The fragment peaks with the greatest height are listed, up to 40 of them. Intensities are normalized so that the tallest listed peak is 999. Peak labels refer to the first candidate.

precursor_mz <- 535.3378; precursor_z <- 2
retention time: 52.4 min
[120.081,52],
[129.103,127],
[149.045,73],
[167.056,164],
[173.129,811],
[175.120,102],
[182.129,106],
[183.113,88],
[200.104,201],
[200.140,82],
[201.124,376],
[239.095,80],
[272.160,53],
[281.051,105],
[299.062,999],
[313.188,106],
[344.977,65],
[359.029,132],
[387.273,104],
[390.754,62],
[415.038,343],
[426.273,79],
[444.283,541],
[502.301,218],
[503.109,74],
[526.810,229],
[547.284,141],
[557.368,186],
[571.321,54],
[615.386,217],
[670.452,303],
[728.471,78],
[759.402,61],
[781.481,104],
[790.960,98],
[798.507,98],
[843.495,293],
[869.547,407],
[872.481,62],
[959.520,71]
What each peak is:
| m/z | ion |
|---|---|
| 444.283 | y(4) |
| 557.368 | y(5) +L |
| 670.452 | y(6) +I |
| 798.507 | y(7) +Q |
| 869.547 | y(8) +A |
| 201.124 | b(2) +SI |
| 272.160 | b(3) +A |
| 129.103 | y(1)-H2O |
| 426.273 | y(4)-H2O |
| 781.481 | y(7)-NH3 |
| 390.754 | y(7)-H2O++ |
| 183.113 | b(2)-H2O |
| 173.129 | a(2) |
| 200.104 | internal-AQ |
| 313.188 | internal-IAQ |
Rank 1: SIAQILPSLK (confident, 99%)
Modifications: none | Bond coverage: 5 of 9 | From protein: Cobalamin binding intrinsic factor (CBLIF, P27352) | Protein positions: 267-276 | Organism: Homo sapiens | Neutral mass: 1068.661 Da | Order not fixed by the main ion series: S1-I2, P7-K10

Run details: The biological material was derived from Homo sapiens. Frag. method: HCD.